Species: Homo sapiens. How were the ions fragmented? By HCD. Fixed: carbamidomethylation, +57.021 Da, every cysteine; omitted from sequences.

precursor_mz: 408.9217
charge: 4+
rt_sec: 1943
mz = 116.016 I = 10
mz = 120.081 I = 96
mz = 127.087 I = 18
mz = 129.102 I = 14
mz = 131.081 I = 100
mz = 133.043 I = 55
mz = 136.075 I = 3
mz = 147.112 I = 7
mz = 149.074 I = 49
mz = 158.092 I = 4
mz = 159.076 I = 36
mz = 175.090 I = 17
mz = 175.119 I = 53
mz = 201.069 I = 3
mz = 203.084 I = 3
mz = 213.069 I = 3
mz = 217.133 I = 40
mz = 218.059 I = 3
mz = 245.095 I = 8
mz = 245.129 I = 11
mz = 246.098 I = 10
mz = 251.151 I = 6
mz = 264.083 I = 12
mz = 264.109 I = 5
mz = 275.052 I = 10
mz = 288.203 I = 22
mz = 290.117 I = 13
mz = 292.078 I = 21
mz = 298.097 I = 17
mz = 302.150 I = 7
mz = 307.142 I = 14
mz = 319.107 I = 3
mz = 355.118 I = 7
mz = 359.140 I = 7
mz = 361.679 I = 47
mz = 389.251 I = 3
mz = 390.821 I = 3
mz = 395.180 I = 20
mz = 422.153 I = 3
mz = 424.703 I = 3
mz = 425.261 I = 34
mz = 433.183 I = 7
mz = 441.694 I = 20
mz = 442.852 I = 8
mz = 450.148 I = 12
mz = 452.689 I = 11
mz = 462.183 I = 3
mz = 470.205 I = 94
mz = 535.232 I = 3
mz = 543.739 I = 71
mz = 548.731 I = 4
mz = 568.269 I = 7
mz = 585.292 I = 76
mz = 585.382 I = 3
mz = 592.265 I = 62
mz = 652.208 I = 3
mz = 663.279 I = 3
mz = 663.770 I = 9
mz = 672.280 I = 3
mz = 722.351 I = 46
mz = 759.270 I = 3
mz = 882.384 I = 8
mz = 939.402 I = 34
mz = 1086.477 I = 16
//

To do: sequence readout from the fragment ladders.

The neutral mass calculated from the precursor m/z 408.9217 and charge 4+ is 1631.658 Da.

Starting from water plus a proton (19.018), the y series reads from the C-terminus:
y1 175.119: +156.101 = R
y2 288.203: +113.084 = L/I
y3 425.261: +137.058 = H
y4 585.292: +160.031 = C(+57.02)
y5 722.351: +137.059 = H
y6 882.384: +160.033 = C(+57.02)
y7 939.402: +57.018 = G
y8 1086.477: +147.075 = F
Subtract the last y ion from the whole peptide (MH+): 546.19 = residues not identified by this step

From the N-terminus, the b series, with one proton (1.007) as its origin:
b2 159.076: +158.069 = a gap, perhaps A + S, or G + T
b3 290.117: +131.041 = M
b4 450.148: +160.031 = C(+57.02)

Across the two ladders, b 450.148 to the complement of y 1086.477: 97.05 = P

Reading, N- to C-terminus: [gap 158.069]MCPFGCHCHLR (unresolved stretches are given as masses). Each L may be isoleucine.

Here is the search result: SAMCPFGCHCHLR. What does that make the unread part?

SA weighs 158.069, for the gap of 158.069.
Peptide mass: 1631.658 Da (calculated).

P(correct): 99%
Identified fragments:
175.119 y1
288.203 y2
425.261 y3
585.292 y4
722.351 y5
361.679 y5^2
882.384 y6
441.694 y6^2
939.402 y7
470.205 y7^2
1086.477 y8
543.739 y8^2
592.265 y9^2
395.180 y9^3
672.280 y10^2
159.076 b2
290.117 b3
450.148 b4
158.092 y1-17
568.269 y4-17
433.183 y6-17^2
663.770 y10-17^2
131.081 a2
422.153 a4
175.090 int AM-28
203.084 int AM
217.133 int PF-28
218.059 int GC
245.129 int PF
251.151 int HL
264.083 int MC-28
292.078 int MC
298.097 int CH
302.150 int PFG
355.118 int GCH
462.183 int CPFG
759.270 int PFGCHC
120.081 imm(F)
133.043 imm(C(cam))